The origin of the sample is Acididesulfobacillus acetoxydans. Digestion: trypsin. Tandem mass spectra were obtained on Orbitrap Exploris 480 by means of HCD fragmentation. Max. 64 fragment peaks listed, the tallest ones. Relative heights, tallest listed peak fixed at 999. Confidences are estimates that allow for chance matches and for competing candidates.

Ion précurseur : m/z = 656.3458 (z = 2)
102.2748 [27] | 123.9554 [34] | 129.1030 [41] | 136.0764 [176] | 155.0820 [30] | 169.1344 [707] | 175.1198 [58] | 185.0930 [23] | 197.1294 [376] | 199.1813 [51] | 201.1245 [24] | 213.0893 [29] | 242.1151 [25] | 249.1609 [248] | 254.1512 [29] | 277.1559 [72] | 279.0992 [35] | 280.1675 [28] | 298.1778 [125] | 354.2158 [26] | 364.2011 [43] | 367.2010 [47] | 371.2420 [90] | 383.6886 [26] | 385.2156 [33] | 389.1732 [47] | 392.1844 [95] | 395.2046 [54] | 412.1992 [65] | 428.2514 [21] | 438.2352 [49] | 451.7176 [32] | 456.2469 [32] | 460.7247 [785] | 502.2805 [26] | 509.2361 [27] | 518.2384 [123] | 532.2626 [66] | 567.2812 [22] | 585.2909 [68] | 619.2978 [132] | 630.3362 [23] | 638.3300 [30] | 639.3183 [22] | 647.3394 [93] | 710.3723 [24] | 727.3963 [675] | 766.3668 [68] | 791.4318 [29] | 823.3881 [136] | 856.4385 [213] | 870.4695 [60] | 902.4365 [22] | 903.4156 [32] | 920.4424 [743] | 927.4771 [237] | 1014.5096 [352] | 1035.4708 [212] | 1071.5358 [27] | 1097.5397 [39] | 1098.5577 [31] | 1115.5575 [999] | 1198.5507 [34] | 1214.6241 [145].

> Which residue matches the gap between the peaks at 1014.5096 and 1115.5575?
The gap comes to 101.0479. The residue that fits is threonine (T), residue mass 101.0477.

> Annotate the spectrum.
* 175.12 = y1 +R
* 371.24 = y3 +PV
* 502.28 = y4 +M
* 630.34 = y5 +Q
* 727.40 = y6 +P
* 364.20 = y6^2
* 856.44 = y7 +E
* 927.48 = y8 +A
* 1014.51 = y9 +S
* 1115.56 = y10 +T
* 1214.62 = y11 +V
* 197.13 = b2 +PV
* 298.18 = b3 +T
* 456.25 = b5 +SA
* 585.29 = b6 +E
* 354.22 = y3-17
* 710.37 = y6-17
* 1097.54 = y10-18
* 280.17 = b3-18
* 367.20 = b4-18
* 438.24 = b5-18
* 567.28 = b6-18
* 169.13 = a2
* 428.25 = a5
* 647.34 = prec-18^2
* 201.12 = int. VT

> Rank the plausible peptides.
PVTSAEPQMPVR
Assignment confidence: 0.99

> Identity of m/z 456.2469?
Peak m/z 456.2469 -> b5: the first 5 residues (PVTSA), charge 1+.

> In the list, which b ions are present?
b2, b3, b5 and b6.

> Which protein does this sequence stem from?
Beta-defensin antibiotic antimicrobial defensin beta signal defensin bd-32 defb-32 (DEACI_2519, A0A8S0W8J0), residues 141 to 152; the same sequence is also encoded elsewhere (other genes: 1).